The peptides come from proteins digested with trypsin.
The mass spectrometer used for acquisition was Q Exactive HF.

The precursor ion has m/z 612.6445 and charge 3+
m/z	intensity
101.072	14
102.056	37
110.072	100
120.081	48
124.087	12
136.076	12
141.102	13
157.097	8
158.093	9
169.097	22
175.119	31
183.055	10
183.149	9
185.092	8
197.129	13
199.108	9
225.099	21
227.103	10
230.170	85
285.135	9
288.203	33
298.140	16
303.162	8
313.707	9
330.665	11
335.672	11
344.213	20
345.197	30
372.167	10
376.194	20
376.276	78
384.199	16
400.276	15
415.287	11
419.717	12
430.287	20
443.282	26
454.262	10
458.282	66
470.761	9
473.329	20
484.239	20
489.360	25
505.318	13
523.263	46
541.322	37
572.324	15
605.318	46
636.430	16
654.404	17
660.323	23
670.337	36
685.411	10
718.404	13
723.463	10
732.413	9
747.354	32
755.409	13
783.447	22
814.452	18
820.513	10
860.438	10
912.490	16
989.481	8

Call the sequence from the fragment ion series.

A neutral mass of 1834.912 Da follows from the precursor at m/z 612.6445 with charge 3+.

y series, reading in from the C-terminus, initial value water plus a proton (19.018):
y1 175.119: +156.101 = R
y3 376.194: +201.075 = tentatively N + S, order unknown
y4 523.263: +147.069 = F
y5 660.323: +137.060 = H
y6 747.354: +87.031 = S
y7 860.438: +113.084 = L/I
y8 989.481: +129.043 = E
Beyond the last y ion, up to the whole peptide (MH+): 846.44 = an unread stretch

Take a proton (1.007) as the start and read the b series from the N-terminus:
b1 345.197: +344.190 = D with the terminal +229.16
b2 458.282: +113.085 = L/I
b3 605.318: +147.036 = M(+15.99)
b4 718.404: +113.086 = L/I

The complement of y 989.481 lies 129.04 from b 718.404: E

These singly charged ions give only part of the sequence: [TMT6plex]-DLM[Oxidation]LEELSHF(201.075 Da)R. Leu and Ile weigh the same, so both are written L.

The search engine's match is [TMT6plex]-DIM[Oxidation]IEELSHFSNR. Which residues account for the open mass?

The gap of 201.075 is SN, calculated 201.075.
Calculated mass 1834.909 Da; observed 1834.912 Da.

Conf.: 99%
Identified fragments: 102.056 immonium E | 110.072 immonium H | 120.081 immonium F | 158.093 y1-NH3 | 175.119 y1 | 230.170 cleaved tag | 330.665 y5^2 | 345.197 b1 | 372.167 SHF internal | 376.194 y3 | 430.287 a2 | 458.282 b2 | 523.263 y4 | 541.322 b3-CH4SO | 605.318 b3 | 654.404 b4-CH4SO | 660.323 y5 | 718.404 b4 | 747.354 y6 | 783.447 b5-CH4SO | 860.438 y7 | 912.490 b6-CH4SO | 989.481 y8